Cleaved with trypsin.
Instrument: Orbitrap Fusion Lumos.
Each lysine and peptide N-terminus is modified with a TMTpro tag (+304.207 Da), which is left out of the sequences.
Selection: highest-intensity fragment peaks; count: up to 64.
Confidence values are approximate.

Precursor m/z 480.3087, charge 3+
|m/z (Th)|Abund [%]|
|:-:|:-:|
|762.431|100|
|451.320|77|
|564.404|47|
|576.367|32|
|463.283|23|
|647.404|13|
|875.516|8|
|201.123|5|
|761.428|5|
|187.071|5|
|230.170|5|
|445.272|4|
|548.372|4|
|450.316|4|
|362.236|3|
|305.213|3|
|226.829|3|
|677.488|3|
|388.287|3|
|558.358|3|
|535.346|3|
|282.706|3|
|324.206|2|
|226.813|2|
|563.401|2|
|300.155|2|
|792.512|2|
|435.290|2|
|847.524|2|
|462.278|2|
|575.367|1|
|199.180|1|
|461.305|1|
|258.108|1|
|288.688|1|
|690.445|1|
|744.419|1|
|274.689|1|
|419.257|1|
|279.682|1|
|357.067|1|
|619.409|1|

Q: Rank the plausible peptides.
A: {"GTLADILK": 0.99}

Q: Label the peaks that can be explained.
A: internal AD at 187.071; y2^2+ at 282.706; internal LAD at 300.155; whole tag at 305.213; b1 at 362.236; a2 at 435.290; b2-H2O at 445.272; y1 at 451.320; b2 at 463.283; a3 at 548.372; b3-H2O at 558.358; y2 at 564.404; b3 at 576.367; a4 at 619.409; b4 at 647.404; y3 at 677.488; b5-H2O at 744.419; b5 at 762.431; y4 at 792.512; a6 at 847.524; b6 at 875.516

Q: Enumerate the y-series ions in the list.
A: y1, y2, y3 and y4.